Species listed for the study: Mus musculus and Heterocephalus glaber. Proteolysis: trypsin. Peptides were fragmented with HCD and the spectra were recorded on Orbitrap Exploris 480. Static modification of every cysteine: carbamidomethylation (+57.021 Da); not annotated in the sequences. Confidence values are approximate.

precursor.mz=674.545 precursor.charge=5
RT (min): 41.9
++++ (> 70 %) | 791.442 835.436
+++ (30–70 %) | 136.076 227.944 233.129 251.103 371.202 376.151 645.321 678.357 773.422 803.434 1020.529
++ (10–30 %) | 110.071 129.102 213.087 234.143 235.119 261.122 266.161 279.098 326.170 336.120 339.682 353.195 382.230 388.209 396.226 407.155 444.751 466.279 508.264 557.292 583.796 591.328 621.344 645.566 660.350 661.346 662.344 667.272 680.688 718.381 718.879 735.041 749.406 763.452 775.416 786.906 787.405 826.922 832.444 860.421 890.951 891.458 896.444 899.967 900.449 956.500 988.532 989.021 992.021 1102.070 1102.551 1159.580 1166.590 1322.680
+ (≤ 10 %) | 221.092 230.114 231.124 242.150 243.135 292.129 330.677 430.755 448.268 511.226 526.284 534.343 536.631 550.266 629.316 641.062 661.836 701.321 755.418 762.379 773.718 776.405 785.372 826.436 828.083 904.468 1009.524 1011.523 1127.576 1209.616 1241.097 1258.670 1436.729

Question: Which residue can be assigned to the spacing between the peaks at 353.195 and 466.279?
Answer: The gap is 113.084, which matches leucine or isoleucine (L/I), residue mass 113.084.

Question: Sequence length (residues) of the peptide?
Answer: Number of residues: 29.

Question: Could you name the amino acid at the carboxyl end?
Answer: K (lysine).

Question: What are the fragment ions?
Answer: imm. H 110.071; y1-H2O 129.102; imm. Y 136.076; int(PD) 213.087; int(YG) 221.092; int(PY-CO) 233.129; y2 234.143; int(PH) 235.119; int(QI) 242.150; int(LE) 243.135; int(YD-CO) 251.103; int(PY) 261.122; b2 266.161; int(YD) 279.098; int(YGA) 292.129; int(LPD) 326.170; b6-H2O^2 330.677; int(DYG) 336.120; b6^2 339.682; b3 353.195; y3 371.202; int(PYD) 376.151; int(LHH) 388.209; b7^2 396.226; int(DYGA) 407.155; b8^2 444.751; b4-H2O 448.268; b4 466.279; y4 508.264; b9^2 526.284; y14^3 557.292; b10^2 583.796; y5 621.344; b17^3 645.321; b6-H2O 660.350; int(PHINAQ) 661.346; y11^2 661.836; int(PYDYGA) 667.272; b6 678.357; y18^3 680.688; y12^2 718.381; y12^2 13C 718.879; y19^3 735.041; y6 749.406; a7 763.452; b7-H2O 773.422; y13^2 786.906; b21^3 787.405; b7 791.442; y14-CH4SO^2 803.434; y14-H2O^2 826.436; y14-NH3^2 826.922; y7-CH4SO 832.444; y14^2 835.436; y15-H2O^2 890.951; y15-H2O^2 13C 891.458; y7 896.444; y15^2 899.967; y16^2 956.500; y18-CH4SO^2 988.532; y17^2 992.021; y8 1009.524; y18-H2O^2 1011.523; y18^2 1020.529; y19^2 1102.070; y20-CH4SO^2 1127.576; y20^2 1159.580; b10 1166.590; y21^2 1241.097; y11-CH4SO 1258.670; y11 1322.680

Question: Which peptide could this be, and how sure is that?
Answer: KHSLPDLPYDYGALEPHINAQIM[Oxidation]QLHHSK
Confidence: almost certain

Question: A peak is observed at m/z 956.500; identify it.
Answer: The identity of the m/z 956.500 peak is y16^2: the last 16 residues (LEPHINAQIMQLHHSK), charge 2+.

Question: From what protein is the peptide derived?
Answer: Superoxide dismutase [Mn], mitochondrial (Sod2, P09671, Mus musculus), residues 25 to 53 (other genes whose proteins hold it: 1).

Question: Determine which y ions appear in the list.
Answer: y2, y3, y4, y5, y6, y7, y8, y11, y12, y13, y14, y15, y16, y17, y18, y19, y20 and y21.